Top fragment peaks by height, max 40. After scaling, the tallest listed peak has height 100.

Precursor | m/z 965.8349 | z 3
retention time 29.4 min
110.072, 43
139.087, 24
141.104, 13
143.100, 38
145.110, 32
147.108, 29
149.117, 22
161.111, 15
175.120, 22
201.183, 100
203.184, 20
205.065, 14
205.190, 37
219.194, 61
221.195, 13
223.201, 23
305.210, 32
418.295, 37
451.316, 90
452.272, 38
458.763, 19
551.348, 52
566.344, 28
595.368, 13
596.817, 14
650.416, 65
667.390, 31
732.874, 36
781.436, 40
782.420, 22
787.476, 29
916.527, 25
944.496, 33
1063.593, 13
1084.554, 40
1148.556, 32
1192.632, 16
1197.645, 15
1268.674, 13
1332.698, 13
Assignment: (+304.21)-FVVHEFEGTGGVALGM(+15.99)YNTDK(+304.21), 99%
Modifications: an iTRAQ 8-plex tag on the N-terminus, oxidation on M16 and an iTRAQ 8-plex tag on K21
Monoisotopic mass: 2894.4734 Da
Share of listed intensity explained: 56%
Backbone bonds with an ion: 14 of 20
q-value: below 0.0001
Source protein: Isocitrate dehydrogenase [NADP] (A0A3Q1FSA6)
Location: 228-248
Precursor neutral mass: 2894.483 Da
Stretches of unproven order: F1-V2, G8-G11, A13-L14, G15-M16
Fragment assignments:
H immonium 110.072
int. GM(+15.99) 205.065
tag ion 305.210
y1 451.316
b5++ 458.763
b2 551.348
y2 566.344
b7++ 596.817
b3 650.416
y3 667.390
b11++ 732.874
y4 781.436
b12++ 782.420
b4 787.476
b5 916.527
y5 944.496
b6 1063.593
y7-CH4SO 1084.554
y7 1148.556
b7 1192.632
y8-CH4SO 1197.645
y9-CH4SO 1268.674

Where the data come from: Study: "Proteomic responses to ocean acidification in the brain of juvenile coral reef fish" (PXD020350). Material from Acanthochromis polyacanthus was analysed. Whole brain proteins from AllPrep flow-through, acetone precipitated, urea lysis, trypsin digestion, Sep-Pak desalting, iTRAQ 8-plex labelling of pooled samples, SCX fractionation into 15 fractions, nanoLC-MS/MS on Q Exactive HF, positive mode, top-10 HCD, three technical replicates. Sample details: material: whole brain; time: juvenile, 5 weeks old; extract: protein, tryptic peptides, SCX fractionated; mixed channels: control and elevated CO2 (short-term, long-term, inter-generational) for sensitive and tolerant parental phenotypes. enzyme=trypsin. Spectra were acquired on Q Exactive HF.